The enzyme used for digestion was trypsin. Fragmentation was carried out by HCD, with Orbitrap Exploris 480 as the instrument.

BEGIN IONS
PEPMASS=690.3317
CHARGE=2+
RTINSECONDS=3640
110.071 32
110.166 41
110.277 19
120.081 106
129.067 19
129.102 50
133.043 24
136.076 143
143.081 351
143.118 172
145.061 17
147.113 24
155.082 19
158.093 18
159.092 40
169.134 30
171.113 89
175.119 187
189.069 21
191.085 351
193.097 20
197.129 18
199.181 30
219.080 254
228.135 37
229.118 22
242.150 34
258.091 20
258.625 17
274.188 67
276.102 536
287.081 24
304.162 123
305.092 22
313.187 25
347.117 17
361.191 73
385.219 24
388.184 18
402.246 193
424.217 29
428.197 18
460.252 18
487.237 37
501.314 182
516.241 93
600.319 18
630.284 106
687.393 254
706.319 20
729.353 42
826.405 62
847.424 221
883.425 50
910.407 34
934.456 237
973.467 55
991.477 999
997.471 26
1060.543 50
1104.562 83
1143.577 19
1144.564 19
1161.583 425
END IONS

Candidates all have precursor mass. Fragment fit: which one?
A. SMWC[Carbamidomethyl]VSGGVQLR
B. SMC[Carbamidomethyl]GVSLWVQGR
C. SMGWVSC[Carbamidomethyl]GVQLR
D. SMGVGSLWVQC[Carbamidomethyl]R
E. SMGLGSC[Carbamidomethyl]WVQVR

Choice E, SMGLGSC[Carbamidomethyl]WVQVR. b and y ions that find a matching peak: 3 for A, 3 for B, 5 for C, 5 for D and 13 for E.

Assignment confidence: 0.99
Assigned peaks: {"y1": 175.119, "y2": 274.188, "y3": 402.246, "y4": 501.314, "y5": 687.393, "y6": 847.424, "y6^2": 424.217, "y7": 934.456, "y8": 991.477, "y9": 1104.562, "y10": 1161.583, "b2": 219.080, "b3": 276.102, "y1-17": 158.093, "y3-17": 385.219, "y8-18": 973.467, "y8-18^2": 487.237, "y10-18": 1143.577, "y10-17": 1144.564, "b3-18": 258.091, "b5-18": 428.197, "a2": 191.085, "internal-GL-28": 143.118, "internal-GS": 145.061, "internal-GL": 171.113, "internal-MG": 189.069, "internal-VQ": 228.135, "internal-GSC[Carbamidomethyl]-18": 287.081, "internal-GSC[Carbamidomethyl]": 305.092, "internal-C[Carbamidomethyl]W": 347.117, "immonium C(cam)": 133.043, "immonium W": 159.092}
Probably mixed in: KFDEWFGYNGPVNPDER, 3+, precursor 690.65. Ions: y2 304.162, y4 516.241, y5 630.284, b5 706.319, y6 729.353, y7 826.405, y8 883.425, b7 910.407, y9 997.471